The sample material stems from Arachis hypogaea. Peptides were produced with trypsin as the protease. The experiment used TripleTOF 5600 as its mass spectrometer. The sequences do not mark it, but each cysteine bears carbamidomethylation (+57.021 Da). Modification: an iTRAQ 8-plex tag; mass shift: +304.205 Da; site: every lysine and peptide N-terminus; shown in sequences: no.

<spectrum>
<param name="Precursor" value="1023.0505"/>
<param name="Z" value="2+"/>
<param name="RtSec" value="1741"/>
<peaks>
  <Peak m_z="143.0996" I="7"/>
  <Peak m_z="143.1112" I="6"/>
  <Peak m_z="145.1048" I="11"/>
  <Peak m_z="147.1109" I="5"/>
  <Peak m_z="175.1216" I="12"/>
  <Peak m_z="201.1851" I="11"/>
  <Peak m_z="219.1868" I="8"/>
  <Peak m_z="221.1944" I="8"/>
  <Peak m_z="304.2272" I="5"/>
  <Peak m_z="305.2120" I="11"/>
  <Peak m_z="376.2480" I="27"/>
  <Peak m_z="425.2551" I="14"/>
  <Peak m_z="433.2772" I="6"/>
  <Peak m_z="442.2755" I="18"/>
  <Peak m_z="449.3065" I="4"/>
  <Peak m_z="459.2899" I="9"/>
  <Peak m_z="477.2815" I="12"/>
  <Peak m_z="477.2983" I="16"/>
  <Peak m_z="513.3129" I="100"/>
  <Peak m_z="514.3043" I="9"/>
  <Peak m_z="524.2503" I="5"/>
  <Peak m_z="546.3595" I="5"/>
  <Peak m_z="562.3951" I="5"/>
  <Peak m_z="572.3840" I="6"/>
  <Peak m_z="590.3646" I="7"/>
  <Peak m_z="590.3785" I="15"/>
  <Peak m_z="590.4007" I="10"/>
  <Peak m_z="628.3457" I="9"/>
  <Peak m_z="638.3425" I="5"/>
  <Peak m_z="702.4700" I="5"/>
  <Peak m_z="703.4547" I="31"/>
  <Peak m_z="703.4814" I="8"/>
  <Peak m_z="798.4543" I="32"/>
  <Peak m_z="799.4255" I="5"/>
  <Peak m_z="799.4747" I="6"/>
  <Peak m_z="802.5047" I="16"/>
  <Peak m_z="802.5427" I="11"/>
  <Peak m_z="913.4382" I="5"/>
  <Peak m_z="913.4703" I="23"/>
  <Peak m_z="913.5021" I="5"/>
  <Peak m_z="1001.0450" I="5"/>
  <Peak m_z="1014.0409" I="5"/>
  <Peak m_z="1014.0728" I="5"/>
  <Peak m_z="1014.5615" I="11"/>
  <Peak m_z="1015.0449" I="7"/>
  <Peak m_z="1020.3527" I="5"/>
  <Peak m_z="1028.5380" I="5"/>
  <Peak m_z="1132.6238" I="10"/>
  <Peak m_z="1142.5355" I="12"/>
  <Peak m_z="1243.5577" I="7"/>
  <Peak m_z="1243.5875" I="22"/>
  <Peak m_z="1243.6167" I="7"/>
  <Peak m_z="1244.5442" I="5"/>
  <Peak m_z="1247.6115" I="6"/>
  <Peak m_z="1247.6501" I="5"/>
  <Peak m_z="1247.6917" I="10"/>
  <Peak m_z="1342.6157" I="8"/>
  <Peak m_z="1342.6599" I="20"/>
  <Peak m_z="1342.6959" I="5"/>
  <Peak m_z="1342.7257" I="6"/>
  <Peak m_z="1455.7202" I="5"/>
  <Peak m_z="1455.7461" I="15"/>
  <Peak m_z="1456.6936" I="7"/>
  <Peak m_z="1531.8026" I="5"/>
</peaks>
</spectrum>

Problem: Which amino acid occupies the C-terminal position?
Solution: R, that is, arginine.

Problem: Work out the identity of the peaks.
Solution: 513.3129 (y(5)); 798.4543 (y(8)); 703.4547 (b(4)); 376.2480 (b(1)); 913.4703 (y(9)); 1243.5875 (y(12)); 1342.6599 (y(13)); 442.2755 (y(4)); 477.2983 (b(2)); 590.3785 (b(3)); 1455.7461 (y(14)); 425.2551 (y(4)-NH3); 1142.5355 (y(11)); 175.1216 (y(1)); 802.5427 (b(5)); 1014.5615 (prec-NH3^2); 305.2120 (cleaved tag); 1132.6238 (b(8)); 1247.6917 (b(9)); 459.2899 (b(2)-H2O); 628.3457 (y(6)); 572.3840 (b(3)-H2O); 562.3951 (a(3)); 1014.0728 (prec-H2O^2); 449.3065 (a(2))

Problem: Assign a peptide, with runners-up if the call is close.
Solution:
1. ATILVTNDDGIDAPGLR [0.99]

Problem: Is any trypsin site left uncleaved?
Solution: No site was missed.